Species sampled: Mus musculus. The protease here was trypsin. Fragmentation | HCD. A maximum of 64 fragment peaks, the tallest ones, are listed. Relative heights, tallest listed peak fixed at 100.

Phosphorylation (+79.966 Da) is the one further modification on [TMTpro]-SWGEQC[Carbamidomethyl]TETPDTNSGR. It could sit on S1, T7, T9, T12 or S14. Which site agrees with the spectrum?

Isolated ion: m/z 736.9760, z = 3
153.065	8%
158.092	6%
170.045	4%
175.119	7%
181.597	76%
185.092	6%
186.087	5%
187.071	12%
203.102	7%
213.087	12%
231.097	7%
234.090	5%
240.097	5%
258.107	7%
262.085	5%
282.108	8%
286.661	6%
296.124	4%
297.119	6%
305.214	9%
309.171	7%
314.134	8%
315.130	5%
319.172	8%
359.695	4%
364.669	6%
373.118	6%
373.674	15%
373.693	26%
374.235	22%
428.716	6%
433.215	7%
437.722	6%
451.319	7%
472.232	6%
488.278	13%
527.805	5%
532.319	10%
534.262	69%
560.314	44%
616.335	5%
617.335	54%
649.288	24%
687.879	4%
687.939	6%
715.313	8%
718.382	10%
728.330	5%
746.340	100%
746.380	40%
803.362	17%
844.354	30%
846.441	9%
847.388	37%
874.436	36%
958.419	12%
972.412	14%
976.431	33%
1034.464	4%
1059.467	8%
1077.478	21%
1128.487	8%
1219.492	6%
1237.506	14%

The peptide is [TMTpro]-S[Phospho]WGEQC[Carbamidomethyl]TETPDTNSGR, with the modification on S1. When tested against b4 at 844.354, b5 at 972.412 and y10 at 1077.478, the placement at S1 holds and the placement at T7 does not. Agreement with b4 at 844.354, y8 at 847.388 and y9 at 976.431 is found for S1 but not for T9. On the basis of y5 at 534.262, y7 at 746.340 and y8 at 847.388, the site that fits is S1, not T12.

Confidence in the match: 99%
What each peak is:
m/z 158.09: y1-NH3
m/z 175.12: y1
m/z 185.09: internal PD-CO
m/z 187.07: internal GE
m/z 203.10: internal TE-CO
m/z 213.09: internal PD
m/z 231.10: internal TE
m/z 234.09: internal C[Carbamidomethyl]T-CO
m/z 240.10: internal EQ-H2O
m/z 258.11: internal EQ
m/z 262.09: internal C[Carbamidomethyl]T
m/z 296.12: internal TPD-H2O
m/z 297.12: internal GEQ-H2O
m/z 305.21: whole tag
m/z 314.13: internal TPD
m/z 315.13: internal GEQ
m/z 319.17: y3
m/z 364.67: y7-H2O^2
m/z 373.67: y7^2
m/z 433.22: y4
m/z 534.26: y5
m/z 560.31: b2-H3PO4
m/z 617.34: b3-H3PO4
m/z 649.29: y6
m/z 715.31: b3
m/z 728.33: y7-H2O
m/z 746.34: y7
m/z 746.38: b4-H3PO4
m/z 844.35: b4
m/z 847.39: y8
m/z 874.44: b5-H3PO4
m/z 958.42: y9-H2O
m/z 972.41: b5
m/z 976.43: y9
m/z 1034.46: b6-H3PO4
m/z 1059.47: y10-H2O
m/z 1077.48: y10
m/z 1219.49: y11-H2O
m/z 1237.51: y11